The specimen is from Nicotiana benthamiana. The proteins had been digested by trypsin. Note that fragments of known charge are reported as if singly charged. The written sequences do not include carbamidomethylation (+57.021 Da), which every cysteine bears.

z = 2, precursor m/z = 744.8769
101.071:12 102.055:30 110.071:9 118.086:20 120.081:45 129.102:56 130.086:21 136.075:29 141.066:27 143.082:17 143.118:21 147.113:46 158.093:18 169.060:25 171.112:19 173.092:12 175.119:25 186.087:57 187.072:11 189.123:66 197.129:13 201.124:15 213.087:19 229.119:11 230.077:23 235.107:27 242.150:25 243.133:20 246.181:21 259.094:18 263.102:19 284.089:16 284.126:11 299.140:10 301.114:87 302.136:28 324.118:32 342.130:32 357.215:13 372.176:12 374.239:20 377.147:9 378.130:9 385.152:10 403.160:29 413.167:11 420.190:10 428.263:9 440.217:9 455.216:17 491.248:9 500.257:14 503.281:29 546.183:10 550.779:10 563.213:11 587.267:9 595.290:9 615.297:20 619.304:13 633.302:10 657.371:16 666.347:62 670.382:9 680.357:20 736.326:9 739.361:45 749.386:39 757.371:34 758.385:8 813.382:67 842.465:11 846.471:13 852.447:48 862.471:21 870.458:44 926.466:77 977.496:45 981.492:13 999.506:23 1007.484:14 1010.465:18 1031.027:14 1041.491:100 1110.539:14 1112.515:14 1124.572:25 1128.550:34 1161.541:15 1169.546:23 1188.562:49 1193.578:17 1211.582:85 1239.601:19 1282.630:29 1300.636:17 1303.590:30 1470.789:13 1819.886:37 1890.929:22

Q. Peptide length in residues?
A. Peptide length = 14 residues.

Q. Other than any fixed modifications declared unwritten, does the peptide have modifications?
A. Nope.

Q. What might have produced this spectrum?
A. EAKEEGIIEETAAV, probability 99%

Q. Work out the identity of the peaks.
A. 102.055 a1+ | 118.086 y1+ | 171.112 y2-H2O+ | 173.092 a2+ | 189.123 y2+ | 242.150 y3-H2O+ | 284.126 ETA-H2O internal | 302.136 ETA internal | 372.176 IEE internal | 440.217 b4-H2O+ | 491.248 b9-H2O++ | 500.257 b9++ | 587.267 b5+ | 615.297 b11++ | 619.304 y6+ | 680.357 y13++ | 739.361 b7-H2O+ | 757.371 b7+ | 842.465 a8+ | 852.447 b8-H2O+ | 870.458 b8+ | 981.492 b9-H2O+ | 999.506 b9+ | 1110.539 b10-H2O+ | 1128.550 b10+ | 1211.582 b11-H2O+ | 1282.630 b12-H2O+ | 1300.636 b12+

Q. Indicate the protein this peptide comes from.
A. Elongation factor Ts, mitochondrial (LOC104245598, A0A1U7Y8T5, Nicotiana sylvestris), residues 1027 to 1040 (shared; other genes: 2).

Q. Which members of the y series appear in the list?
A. y1, y2, y6 and y13.